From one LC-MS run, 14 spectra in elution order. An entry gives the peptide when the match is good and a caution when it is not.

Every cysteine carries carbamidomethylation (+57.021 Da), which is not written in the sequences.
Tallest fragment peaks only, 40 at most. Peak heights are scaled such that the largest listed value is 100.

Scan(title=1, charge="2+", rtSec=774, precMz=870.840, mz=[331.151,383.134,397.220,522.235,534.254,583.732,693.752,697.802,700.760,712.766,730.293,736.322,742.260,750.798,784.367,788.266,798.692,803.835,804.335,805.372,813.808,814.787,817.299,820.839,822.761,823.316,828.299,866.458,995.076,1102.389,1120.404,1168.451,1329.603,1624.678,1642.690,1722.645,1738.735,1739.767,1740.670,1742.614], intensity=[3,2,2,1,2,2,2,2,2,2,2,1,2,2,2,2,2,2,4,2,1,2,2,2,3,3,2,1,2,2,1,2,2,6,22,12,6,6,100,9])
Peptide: KSS[Phospho]PSTGS[Phospho]LDSGNESK
Confidence: 30%
Runners-up: KSS[Phospho]PS[Phospho]TGSLDSGNESK, 15%; KS[Phospho]SPSTGS[Phospho]LDSGNESK, 10%; KSS[Phospho]PST[Phospho]GSLDSGNESK, 10%; something else, 35%
Peak assignments (best match): 383.134 = b3+ | 534.254 = y5+ | 583.732 = b12-H3PO4++ | 736.322 = y7+ | 1102.389 = b10-H2O+ | 1120.404 = b10+ | 1740.670 = parent+

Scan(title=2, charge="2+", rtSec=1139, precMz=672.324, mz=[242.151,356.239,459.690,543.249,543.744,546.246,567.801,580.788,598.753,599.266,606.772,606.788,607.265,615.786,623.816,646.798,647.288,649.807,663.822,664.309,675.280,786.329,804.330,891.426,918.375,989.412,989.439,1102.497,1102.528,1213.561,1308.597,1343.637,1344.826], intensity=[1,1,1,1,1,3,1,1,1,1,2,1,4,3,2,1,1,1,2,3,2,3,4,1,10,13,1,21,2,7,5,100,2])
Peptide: IQLANEEY[Phospho]KR
Confidence: 99%
Runners-up: none close
Calculated monoisotopic mass: 1342.6282 Da
Peak assignments: 242.151 = b2+ | 459.690 = y6++ | 546.246 = y3+ | 606.772 = y9-H2O++ | 607.265 = y9-NH3++ | 615.786 = y9++ | 804.330 = y5+ | 918.375 = y6+ | 989.412 = y7+ | 1102.497 = y8+ | 1343.637 = parent+

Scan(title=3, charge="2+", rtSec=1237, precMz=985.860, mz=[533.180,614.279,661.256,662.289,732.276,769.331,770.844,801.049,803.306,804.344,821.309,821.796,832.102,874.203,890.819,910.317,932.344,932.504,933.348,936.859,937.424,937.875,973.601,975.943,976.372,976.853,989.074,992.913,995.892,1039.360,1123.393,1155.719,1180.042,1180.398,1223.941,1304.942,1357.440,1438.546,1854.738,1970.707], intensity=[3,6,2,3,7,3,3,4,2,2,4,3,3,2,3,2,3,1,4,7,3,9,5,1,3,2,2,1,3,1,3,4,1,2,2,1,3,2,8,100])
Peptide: EEAGGGIS[Phospho]EEEAAQY[Phospho]DR
Confidence: 90%
Runners-up: none close
Calculated monoisotopic mass: 1969.6980 Da
Peak assignments: 533.180 = y3+ | 614.279 = b7+ | 732.276 = y5+ | 803.306 = y6+ | 821.309 = y14++ | 910.317 = b9+ | 932.344 = y7+ | 936.859 = parent-H3PO4++ | 976.853 = parent-H2O++ | 1039.360 = b10+ | 1357.440 = y10+ | 1438.546 = b14+ | 1970.707 = parent+

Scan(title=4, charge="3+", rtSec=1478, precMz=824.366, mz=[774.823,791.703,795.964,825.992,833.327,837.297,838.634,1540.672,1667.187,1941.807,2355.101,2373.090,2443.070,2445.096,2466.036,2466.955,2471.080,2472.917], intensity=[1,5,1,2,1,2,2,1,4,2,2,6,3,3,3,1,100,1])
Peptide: DSLITPHVSRSST[Phospho]PRES[Phospho]PCGK
Confidence: 10%
Runners-up: DSLIT[Phospho]PHVSRSSTPRES[Phospho]PCGK, 5%; DSLITPHVSRS[Phospho]STPRES[Phospho]PCGK, 5%; DSLITPHVSRSS[Phospho]TPRES[Phospho]PCGK, 5%; something else, 75%
Peak assignments (best match): 791.703 = parent-H3PO4+++ | 1941.807 = y16+ | 2471.080 = parent+

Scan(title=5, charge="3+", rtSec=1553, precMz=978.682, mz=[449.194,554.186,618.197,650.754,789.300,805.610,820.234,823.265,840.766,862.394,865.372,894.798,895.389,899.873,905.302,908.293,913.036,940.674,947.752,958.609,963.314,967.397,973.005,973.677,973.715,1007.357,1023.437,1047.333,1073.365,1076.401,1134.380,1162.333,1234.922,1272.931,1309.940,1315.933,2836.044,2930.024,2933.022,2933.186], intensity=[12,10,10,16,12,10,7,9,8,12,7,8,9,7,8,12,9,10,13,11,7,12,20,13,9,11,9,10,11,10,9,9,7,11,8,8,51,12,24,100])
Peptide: RY[Phospho]EPYGMY[Phospho]SDDDANSDASSVCSER
Confidence: 30%
Runners-up: RYEPY[Phospho]GMY[Phospho]SDDDANSDASSVCSER, 15%; something else, 55%
Peak assignments (best match): 789.300 = b5+ | 895.389 = y8+ | 973.005 = parent-NH3+++ | 1047.333 = b17-NH3++ | 1073.365 = y19++ | 1134.380 = b19-NH3++ | 1315.933 = b22++

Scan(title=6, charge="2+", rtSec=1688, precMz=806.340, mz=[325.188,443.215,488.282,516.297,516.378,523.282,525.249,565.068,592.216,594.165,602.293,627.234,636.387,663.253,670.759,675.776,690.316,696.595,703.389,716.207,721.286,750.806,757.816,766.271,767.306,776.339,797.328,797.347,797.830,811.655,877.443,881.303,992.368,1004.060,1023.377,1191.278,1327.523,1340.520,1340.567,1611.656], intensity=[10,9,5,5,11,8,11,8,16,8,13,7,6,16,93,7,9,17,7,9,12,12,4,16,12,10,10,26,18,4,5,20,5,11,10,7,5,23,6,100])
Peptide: LGTPFSQDSSY[Phospho]SSR
Confidence: 85%
Runners-up: something else, 15%
Calculated monoisotopic mass: 1610.6614 Da
Peak assignments: 592.216 = y4+ | 670.759 = y11++ | 721.286 = y12++ | 766.271 = y6+ | 797.328 = parent-H2O++ | 797.830 = parent-NH3++ | 881.303 = y7+ | 1340.520 = y11+

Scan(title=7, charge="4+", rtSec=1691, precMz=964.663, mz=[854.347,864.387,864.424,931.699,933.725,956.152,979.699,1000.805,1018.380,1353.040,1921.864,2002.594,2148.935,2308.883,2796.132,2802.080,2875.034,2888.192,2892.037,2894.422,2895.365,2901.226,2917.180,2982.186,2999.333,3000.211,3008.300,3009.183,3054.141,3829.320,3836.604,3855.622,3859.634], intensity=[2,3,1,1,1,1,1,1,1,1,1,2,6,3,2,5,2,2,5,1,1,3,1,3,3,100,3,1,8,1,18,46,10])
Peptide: QISY[Phospho]NYSDLDQSNVTEETPEGEEHHPVADTENK
Confidence: 25%
Runners-up: QISYNY[Phospho]SDLDQSNVTEETPEGEEHHPVADTENK, 20%; something else, 55%
Peak assignments (best match): 2148.935 = y19+ | 3855.622 = parent+

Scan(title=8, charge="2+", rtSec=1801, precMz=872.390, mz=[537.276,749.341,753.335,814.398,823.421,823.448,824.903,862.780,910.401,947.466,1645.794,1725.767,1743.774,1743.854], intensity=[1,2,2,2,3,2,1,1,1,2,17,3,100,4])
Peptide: RSESS[Phospho]GILPNTTDMR
Confidence: 20%
Runners-up: RSES[Phospho]SGILPNTTDMR, 20%; RS[Phospho]ESSGILPNTTDMR, 15%; something else, 45%
Peak assignments (best match): 910.401 = b8+ | 947.466 = y8+ | 1743.774 = parent+

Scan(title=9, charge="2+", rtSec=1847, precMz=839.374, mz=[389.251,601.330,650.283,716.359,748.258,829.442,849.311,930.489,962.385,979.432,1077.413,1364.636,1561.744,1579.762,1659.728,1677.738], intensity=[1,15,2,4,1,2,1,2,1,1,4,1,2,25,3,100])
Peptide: SKS[Phospho]DSYTLDPDTLR
Confidence: 45%
Runners-up: SKSDS[Phospho]YTLDPDTLR, 30%; S[Phospho]KSDSYTLDPDTLR, 10%
Peak assignments (best match): 389.251 = y3+ | 601.330 = y5+ | 650.283 = b6-H3PO4+ | 716.359 = y6+ | 748.258 = b6+ | 829.442 = y7+ | 849.311 = b7+ | 930.489 = y8+ | 962.385 = b8+ | 979.432 = b9-H3PO4+ | 1077.413 = b9+ | 1364.636 = y12-H3PO4+ | 1677.738 = parent+

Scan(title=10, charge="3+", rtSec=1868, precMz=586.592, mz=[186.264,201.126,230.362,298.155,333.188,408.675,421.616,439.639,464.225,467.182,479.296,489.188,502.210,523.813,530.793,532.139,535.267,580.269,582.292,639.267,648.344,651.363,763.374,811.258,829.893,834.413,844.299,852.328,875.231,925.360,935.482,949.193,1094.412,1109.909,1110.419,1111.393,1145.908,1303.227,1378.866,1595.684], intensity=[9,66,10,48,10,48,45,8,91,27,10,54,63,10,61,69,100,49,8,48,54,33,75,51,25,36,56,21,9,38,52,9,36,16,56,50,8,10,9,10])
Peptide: EEHAIY[Phospho]TADLAMGTR
Confidence: 98%
Runners-up: none close
Calculated monoisotopic mass: 1756.7492 Da
Peak assignments: 333.188 = y3+ | 464.225 = y4+ | 467.182 = b4+ | 489.188 = b8-H2O++ | 535.267 = y5+ | 580.269 = b5+ | 648.344 = y6+ | 763.374 = y7+ | 834.413 = y8+ | 1110.419 = b9+

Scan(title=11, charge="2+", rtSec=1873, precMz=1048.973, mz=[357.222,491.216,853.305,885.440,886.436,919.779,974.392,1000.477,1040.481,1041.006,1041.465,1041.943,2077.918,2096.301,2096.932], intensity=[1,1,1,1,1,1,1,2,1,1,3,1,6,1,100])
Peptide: EQSLDALQTHY[Phospho]DELQAR
Confidence: 55%
Runners-up: something else, 45%
Peak assignments: 885.440 = b8+ | 974.392 = y7+ | 2096.932 = parent+

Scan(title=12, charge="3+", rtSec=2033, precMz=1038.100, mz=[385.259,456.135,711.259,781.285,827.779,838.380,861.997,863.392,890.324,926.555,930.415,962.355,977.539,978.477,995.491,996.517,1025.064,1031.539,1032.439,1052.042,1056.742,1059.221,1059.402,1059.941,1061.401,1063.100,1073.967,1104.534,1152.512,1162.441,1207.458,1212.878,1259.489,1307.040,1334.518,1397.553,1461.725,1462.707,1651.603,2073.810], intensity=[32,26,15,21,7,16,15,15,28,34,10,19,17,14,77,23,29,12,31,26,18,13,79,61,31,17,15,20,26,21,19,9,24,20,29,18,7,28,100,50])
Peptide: QAQVATGGGPGAPPGSQPDY[Phospho]SAAWAEY[Phospho]YR
Confidence: 30%
Runners-up: QAQVATGGGPGAPPGSQPDY[Phospho]SAAWAEYY[Phospho]R, 25%; something else, 45%
Peak assignments (best match): 711.259 = y10-H2O++ | 781.285 = y5+ | 890.324 = y13++ | 962.355 = y15++ | 978.477 = b12-NH3+ | 995.491 = b12+ | 1032.439 = parent-NH3+++ | 1059.402 = y17++ | 1334.518 = y25-H2O++ | 1461.725 = b17+ | 1651.603 = y12+

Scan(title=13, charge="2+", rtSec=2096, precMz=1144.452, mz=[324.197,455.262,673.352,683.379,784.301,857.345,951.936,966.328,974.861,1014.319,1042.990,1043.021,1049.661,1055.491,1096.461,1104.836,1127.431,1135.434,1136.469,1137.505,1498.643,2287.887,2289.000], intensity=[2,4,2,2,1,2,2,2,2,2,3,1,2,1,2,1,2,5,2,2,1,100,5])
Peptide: LNINPEDGMADYS[Phospho]DPSY[Phospho]VK
Confidence: 20%
Runners-up: LNINPEDGMADYSDPS[Phospho]Y[Phospho]VK, 20%; LNINPEDGMADYS[Phospho]DPS[Phospho]YVK, 10%; something else, 50%
Peak assignments (best match): 324.197 = b3-NH3+ | 455.262 = b4+ | 857.345 = y7-H3PO4+ | 1055.491 = b10+ | 1135.434 = parent-H2O++ | 2287.887 = parent+

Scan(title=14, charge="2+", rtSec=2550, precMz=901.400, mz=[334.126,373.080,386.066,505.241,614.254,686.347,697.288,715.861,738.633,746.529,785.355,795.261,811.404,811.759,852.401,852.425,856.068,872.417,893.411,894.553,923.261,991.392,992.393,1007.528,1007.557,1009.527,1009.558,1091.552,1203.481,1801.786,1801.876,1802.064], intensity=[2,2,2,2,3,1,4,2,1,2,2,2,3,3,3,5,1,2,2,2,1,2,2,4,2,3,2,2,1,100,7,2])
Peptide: Y[Phospho]EKLT[Phospho]PVPDSFFAK
Confidence: 90%
Runners-up: none close
Calculated monoisotopic mass: 1800.7777 Da
Peak assignments: 373.080 = b2+ | 614.254 = b4+ | 697.288 = b5-H3PO4+ | 795.261 = b5+ | 811.404 = y7+ | 852.401 = parent-H3PO4++ | 893.411 = b7-H3PO4+ | 991.392 = b7+ | 1007.528 = y9+ | 1203.481 = b9+ | 1801.786 = parent+

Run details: organism=Homo sapiens. HEK293T cells expressing GFP-fused SRC kinase domain variants were compared with GFP-only control cells. Phosphopeptides were enriched and analysed by phosphoproteomics to study the effects of the variants. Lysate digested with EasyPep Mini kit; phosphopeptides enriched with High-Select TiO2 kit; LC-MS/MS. Conditions of this sample: strain: HEK293T; material: cell lysate; extract: TiO2 phosphopeptide enrichment. Protease for the digest: trypsin.